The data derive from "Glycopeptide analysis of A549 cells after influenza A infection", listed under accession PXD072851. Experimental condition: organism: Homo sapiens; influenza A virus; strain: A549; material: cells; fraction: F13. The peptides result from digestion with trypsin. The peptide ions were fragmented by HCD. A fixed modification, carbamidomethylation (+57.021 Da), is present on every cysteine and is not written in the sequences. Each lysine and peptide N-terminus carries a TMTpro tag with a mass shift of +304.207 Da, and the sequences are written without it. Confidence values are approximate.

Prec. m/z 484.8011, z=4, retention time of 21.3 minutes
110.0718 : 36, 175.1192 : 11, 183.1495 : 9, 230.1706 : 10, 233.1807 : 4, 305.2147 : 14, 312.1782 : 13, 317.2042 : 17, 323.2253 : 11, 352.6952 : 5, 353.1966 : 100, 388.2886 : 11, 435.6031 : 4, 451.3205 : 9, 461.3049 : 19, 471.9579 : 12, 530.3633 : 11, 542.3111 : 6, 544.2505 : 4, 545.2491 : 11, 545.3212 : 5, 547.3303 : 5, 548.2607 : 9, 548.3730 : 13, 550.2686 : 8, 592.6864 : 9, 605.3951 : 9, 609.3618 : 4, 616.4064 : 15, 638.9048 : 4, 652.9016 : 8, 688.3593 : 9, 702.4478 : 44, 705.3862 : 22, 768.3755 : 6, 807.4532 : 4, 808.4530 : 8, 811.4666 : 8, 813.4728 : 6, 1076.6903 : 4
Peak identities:
451.32  y1 +K
548.37  y2 +P
605.40  y3 +G
702.45  y4 +P
616.41  y6++ +PK
705.39  b3 +RED
353.20  b3++
530.36  y2-H2O
688.36  b3-NH3
609.36  b5-NH3++
305.21  whole tag
Assignment: REDPKPGPK
Confidence: 0.99
Modified residues: only the fixed ones | Molecular formula: C68[13C]21H149N17[15N]6O23 | Precursor error: +1.5 ppm | Intensity explained: 48% | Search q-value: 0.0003 | Protein: Protein PRRC2C (PRRC2C, Q9Y520) | Species: Homo sapiens | Order not shown by the fragments: R1-D3, P4-K5